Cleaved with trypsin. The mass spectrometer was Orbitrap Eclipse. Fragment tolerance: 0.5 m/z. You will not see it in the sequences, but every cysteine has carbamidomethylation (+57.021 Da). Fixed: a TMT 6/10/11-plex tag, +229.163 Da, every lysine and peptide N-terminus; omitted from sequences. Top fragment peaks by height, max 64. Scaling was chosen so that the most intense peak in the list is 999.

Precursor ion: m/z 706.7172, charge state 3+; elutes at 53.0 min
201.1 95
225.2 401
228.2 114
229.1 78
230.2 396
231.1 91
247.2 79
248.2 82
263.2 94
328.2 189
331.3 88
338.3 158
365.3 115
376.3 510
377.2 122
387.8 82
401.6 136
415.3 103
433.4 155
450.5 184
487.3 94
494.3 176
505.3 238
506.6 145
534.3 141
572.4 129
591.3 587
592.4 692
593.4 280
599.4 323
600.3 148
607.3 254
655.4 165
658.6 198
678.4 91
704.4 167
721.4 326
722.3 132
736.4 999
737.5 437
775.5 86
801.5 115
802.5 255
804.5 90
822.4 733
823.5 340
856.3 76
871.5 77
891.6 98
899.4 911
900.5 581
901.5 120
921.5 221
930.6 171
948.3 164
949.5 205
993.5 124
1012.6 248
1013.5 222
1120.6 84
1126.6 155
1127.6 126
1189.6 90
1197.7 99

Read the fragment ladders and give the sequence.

The neutral mass is 2117.130 Da for the 3+ precursor at m/z 706.7172.

y ladder as read from the C-terminus, with water plus a proton (19.018) as the base:
y1 376.3: +357.3 = K(+229.16)
y2 505.3: +129.0 = E
y3 592.4: +87.1 = S
y4 721.4: +129.0 = E
y5 822.4: +101.0 = T
y6 921.5: +99.1 = V
Whole peptide (MH+) minus the last y ion: 1196.6 = a gap, not read here

b series, N-terminal end first, starting from the mass of a proton (1.007):
b1 331.3: +330.3 = T with the terminal +229.16
b2 494.3: +163.0 = Y
b3 607.3: +113.0 = L/I
b4 736.4: +129.1 = E
b5 899.4: +163.0 = Y
b6 1012.6: +113.2 = L/I
b7 1126.6: +114.0 = N
b8 1197.7: +71.1 = A

The peptide comes out as TYIEYLNAVTESEK, calculated mass 2117.130 Da. The ladders do not distinguish L from I.

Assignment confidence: confident, 99%
Fragment assignments:
* 736.4 = b4
* 899.4 = b5
* 822.4 = y5
* 592.4 = y3
* 900.5 = b5 M+1
* 376.3 = y1
* 737.5 = b4 M+1
* 823.5 = y5 M+1
* 721.4 = y4
* 599.4 = b8^2+
* 593.4 = y3 M+1
* 607.3 = b3
* 1012.6 = b6
* 505.3 = y2
* 921.5 = y6
* 494.3 = b2
* 1126.6 = b7
* 722.3 = y4 M+1
* 1127.6 = b7 M+1
* 377.2 = y1 M+1
* 1197.7 = b8
* 487.3 = y2-18
* 331.3 = b1
* 871.5 = a5